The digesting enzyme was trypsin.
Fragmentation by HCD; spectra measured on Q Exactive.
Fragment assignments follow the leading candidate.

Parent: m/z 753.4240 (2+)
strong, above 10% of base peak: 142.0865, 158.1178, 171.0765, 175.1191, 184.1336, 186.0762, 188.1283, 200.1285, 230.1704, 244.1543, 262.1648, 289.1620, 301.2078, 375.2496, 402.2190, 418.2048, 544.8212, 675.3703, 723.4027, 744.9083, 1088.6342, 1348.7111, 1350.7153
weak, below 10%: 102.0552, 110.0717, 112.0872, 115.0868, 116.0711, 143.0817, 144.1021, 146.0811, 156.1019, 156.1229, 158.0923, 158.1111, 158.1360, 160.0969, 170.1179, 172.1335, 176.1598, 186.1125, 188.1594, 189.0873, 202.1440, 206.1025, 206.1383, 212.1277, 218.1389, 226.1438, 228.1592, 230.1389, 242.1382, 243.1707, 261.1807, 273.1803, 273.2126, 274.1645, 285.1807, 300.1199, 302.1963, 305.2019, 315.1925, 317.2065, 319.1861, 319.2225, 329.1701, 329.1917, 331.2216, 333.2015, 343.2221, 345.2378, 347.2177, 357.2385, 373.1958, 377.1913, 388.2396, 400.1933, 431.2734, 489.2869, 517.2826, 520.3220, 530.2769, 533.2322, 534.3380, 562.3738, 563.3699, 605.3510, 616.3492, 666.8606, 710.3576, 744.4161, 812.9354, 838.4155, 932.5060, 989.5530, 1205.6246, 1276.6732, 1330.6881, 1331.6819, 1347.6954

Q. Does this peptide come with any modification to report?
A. Yes. Mods: a TMT 6/10/11-plex tag on the N-terminus and a TMT 6/10/11-plex tag on K5.

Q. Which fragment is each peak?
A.
175.12: y_1
289.16: y_3
418.20: y_4
533.23: y_5
989.55: y_7
1205.62: y_9
301.21: b_1
388.24: b_2
517.28: b_3
616.35: b_4
1088.63: b_6
544.82: b_6^2
158.09: y_1-17
400.19: y_4-18
273.21: a_1
489.29: a_3
744.42: parent-18^2
744.91: parent-17^2
102.06: E immonium
112.09: R-17 immonium
230.17: intact tag

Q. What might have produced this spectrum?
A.
#1 [TMT6plex]-ASEVK[TMT6plex]DEGGR (0.99)